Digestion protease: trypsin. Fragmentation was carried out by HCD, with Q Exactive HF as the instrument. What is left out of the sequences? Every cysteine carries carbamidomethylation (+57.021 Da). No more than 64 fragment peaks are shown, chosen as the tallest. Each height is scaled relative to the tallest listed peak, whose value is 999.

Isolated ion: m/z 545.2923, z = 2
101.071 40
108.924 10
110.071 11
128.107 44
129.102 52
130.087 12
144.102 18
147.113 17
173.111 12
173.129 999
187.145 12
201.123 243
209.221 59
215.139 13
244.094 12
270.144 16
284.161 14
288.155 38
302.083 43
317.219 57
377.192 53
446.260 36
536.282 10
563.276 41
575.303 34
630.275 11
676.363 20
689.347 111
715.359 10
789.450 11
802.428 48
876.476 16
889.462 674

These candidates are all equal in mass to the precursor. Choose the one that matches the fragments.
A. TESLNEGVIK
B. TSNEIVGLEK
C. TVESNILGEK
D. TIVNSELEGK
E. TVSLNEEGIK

E, i.e. TVSLNEEGIK. Matched b and y ion counts: 1 for A, 2 for B, 4 for C, 5 for D and 9 for E.

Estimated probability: 99%
Peaks accounted for: 173.129 -> a2; 889.462 -> y8; 201.123 -> b2; 689.347 -> y6; 317.219 -> y3; 129.102 -> y1-H2O; 802.428 -> y7; 288.155 -> b3; 446.260 -> y4; 575.303 -> y5; 147.113 -> y1; 270.144 -> b3-H2O; 130.087 -> y1-NH3; 244.094 -> int NE; 536.282 -> prec-H2O 2+
Likely interfering peptide: ITSLIGASGSGK, 2+, precursor 545.81. Ions: 215.139 -> b2; 563.276 -> y7; 676.363 -> y8; 789.450 -> y9; 876.476 -> y10